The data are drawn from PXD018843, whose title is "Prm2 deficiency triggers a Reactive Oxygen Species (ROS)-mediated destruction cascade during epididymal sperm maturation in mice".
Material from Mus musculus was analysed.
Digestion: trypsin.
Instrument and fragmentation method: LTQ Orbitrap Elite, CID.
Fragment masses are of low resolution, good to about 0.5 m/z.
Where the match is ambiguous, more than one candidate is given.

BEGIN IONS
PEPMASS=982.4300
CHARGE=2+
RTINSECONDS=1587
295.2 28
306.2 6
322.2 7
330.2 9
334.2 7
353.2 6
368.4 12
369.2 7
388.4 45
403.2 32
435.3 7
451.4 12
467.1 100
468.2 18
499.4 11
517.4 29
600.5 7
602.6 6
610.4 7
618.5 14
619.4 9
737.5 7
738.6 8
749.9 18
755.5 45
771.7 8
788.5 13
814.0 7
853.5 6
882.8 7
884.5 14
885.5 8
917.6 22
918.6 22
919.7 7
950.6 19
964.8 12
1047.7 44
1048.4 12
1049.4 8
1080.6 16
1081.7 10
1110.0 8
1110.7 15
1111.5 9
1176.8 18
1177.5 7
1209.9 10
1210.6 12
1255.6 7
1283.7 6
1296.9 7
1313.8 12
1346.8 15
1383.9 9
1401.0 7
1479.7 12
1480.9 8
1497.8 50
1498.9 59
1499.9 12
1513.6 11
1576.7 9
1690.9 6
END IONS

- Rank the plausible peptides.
  FM(ox)GDPSHEYEHTELQK (99%)

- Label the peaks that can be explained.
  - 295.2: b2
- 334.2: b3-H2O
- 388.4: y3
- 467.1: b4
- 468.2: b4 M+1
- 499.4: y4-H2O
- 517.4: y4
- 600.5: y5-H2O
- 618.5: y5
- 737.5: y6-H2O
- 738.6: y6-NH3
- 755.5: y6
- 788.5: b7
- 884.5: y7
- 885.5: y7 M+1
- 917.6: b8
- 1047.7: y8
- 1080.6: b9
- 1081.7: b9 M+1
- 1176.8: y9
- 1296.9: y10-NH3
- 1313.8: y10
- 1346.8: b11
- 1383.9: y11-NH3
- 1401.0: y11
- 1479.7: y12-H2O
- 1497.8: y12
- 1576.7: b13